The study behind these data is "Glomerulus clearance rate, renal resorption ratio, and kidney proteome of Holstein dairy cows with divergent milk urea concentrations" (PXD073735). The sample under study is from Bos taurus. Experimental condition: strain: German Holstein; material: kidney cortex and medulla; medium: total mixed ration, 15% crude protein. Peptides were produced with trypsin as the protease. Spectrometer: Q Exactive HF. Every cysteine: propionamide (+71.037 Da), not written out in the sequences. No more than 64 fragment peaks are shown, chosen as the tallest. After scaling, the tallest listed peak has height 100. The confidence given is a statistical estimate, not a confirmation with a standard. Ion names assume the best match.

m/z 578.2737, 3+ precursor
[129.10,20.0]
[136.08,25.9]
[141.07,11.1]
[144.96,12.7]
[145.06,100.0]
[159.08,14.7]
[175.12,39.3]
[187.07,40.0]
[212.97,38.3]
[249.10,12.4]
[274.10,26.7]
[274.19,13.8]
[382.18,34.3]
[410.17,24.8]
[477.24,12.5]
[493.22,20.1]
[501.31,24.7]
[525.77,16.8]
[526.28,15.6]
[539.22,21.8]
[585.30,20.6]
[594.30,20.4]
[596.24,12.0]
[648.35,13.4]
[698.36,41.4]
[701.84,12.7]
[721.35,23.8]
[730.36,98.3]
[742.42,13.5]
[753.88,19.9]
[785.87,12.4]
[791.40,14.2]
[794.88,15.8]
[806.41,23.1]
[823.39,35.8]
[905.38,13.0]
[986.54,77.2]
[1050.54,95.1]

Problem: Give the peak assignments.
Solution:
y1 +R 175.12
y2 +V 274.19
y4 +NI 501.31
y5 +M[+15.9949] 648.35
y7 +GT 806.41
y8 2+ +F 477.24
y9 +P 1050.54
y9 2+ 525.77
y10 2+ +H 594.30
y12 2+ +SQ 701.84
y13 2+ +G 730.36
y14 2+ +E 794.88
y15 2+ +G 823.39
b2 +SG 145.06
b3 +E 274.10
y7-CH4SO 742.42
y9-CH4SO 986.54
y10-H2O 2+ 585.30
y13-CH4SO 2+ 698.36
y13-H2O 2+ 721.35
y14-H2O 2+ 785.87
GT-H2O internal 141.07
GT internal 159.08
GE internal 187.07
GSQH internal 410.17

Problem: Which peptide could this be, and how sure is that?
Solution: SGEGSQHPFGTM[+15.9949]NIVR
P(correct): 99%

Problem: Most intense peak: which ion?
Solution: The signal at m/z 145.06 corresponds to b2, namely the first 2 residues (SG), charge 1+.

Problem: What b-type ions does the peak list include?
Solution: b2 and b3.

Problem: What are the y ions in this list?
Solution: y1, y2, y4, y5, y7, y8, y9, y10, y12, y13, y14 and y15.